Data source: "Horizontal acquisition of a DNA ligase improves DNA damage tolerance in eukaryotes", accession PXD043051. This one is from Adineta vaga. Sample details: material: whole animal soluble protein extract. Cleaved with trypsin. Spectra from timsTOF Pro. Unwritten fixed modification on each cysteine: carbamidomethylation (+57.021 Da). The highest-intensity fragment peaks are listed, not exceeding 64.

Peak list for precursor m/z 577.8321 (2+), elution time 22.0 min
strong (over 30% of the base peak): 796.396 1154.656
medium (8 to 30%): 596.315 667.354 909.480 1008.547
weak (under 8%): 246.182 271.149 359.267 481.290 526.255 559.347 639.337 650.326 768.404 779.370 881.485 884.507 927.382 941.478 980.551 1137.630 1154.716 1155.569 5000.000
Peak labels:
  246.18 y2
  359.27 y3
  559.35 y5
  884.51 y8
  271.15 b2
  481.29 b4
  596.32 b5
  667.35 b6
  796.40 b7
  909.48 b8
  1008.55 b9
  650.33 b6-NH3
  779.37 b7-NH3
  768.40 a7
  881.49 a8
  980.55 a9
  1154.66 prec
  526.26 internal PIDAE
  639.34 internal PIDAEI
Top hit: NRPIDAEIVK
Match probability: 99%
Share of listed intensity explained: 95%
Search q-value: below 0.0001
Precursor neutral mass: 1153.650 Da